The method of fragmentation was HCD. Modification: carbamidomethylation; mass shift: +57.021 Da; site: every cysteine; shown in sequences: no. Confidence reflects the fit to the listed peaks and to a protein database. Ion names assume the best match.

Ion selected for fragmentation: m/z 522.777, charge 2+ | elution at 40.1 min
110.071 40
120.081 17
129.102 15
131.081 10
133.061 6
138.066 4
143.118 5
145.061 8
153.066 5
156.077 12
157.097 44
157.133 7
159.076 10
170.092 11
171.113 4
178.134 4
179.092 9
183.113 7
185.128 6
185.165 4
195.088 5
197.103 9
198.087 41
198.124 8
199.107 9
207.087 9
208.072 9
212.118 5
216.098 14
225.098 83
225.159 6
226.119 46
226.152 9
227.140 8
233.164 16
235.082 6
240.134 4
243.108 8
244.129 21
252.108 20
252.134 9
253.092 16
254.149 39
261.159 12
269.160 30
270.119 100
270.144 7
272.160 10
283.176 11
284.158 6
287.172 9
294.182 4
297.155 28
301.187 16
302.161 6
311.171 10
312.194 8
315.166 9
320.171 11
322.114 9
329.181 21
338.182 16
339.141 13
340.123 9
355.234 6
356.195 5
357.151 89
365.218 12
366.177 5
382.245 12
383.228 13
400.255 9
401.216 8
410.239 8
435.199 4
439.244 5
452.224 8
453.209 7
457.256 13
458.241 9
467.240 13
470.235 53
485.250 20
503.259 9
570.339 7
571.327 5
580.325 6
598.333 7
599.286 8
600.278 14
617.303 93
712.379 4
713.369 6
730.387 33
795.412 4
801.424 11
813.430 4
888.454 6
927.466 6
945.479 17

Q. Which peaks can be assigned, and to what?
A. Imm-H = 110.071 | Imm-F = 120.081 | a2 = 129.102 | internal-SA-CO = 131.081 | y1 = 133.061 | internal-GS = 145.061 | b2 = 157.097 | internal-AL-CO = 157.133 | internal-SA = 159.076 | internal-AL = 185.128 | internal-SH-CO = 197.103 | internal-GSA-H2O = 198.087 | internal-SH-H2O = 207.087 | internal-GSA = 216.098 | internal-SH = 225.098 | b3-H2O = 226.119 | internal-LF-CO = 233.164 | b3 = 244.129 | y2-H2O = 252.108 | y2-NH3 = 253.092 | internal-SAL-H2O = 254.149 | internal-LF = 261.159 | y2 = 270.119 | internal-SAL = 272.160 | a4 = 287.172 | b4-H2O = 297.155 | b4 = 315.166 | internal-LSH-H2O = 320.171 | internal-GSAL = 329.181 | internal-LSH = 338.182 | y3-H2O = 339.141 | y3-NH3 = 340.123 | y3 = 357.151 | y7++ = 401.216 | b5-H2O = 410.239 | y4-H2O = 452.224 | y4-NH3 = 453.209 | y4 = 470.235 | internal-FLSH = 485.250 | y5-NH3 = 600.278 | y5 = 617.303 | y6-H2O = 712.379 | y6 = 730.387 | y7 = 801.424 | y8 = 888.454 | y9-H2O = 927.466 | y9 = 945.479

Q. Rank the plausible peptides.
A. VGSALFLSHN
Match probability: 0.99

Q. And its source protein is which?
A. Kallistatin (SERPINA4, P29622), residues 139 to 148.

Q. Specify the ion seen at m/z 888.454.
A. Ion: y8. m/z: 888.454. Corresponds to the last 8 residues (SALFLSHN), charge 1+.

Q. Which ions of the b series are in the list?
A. b2, b3 and b4.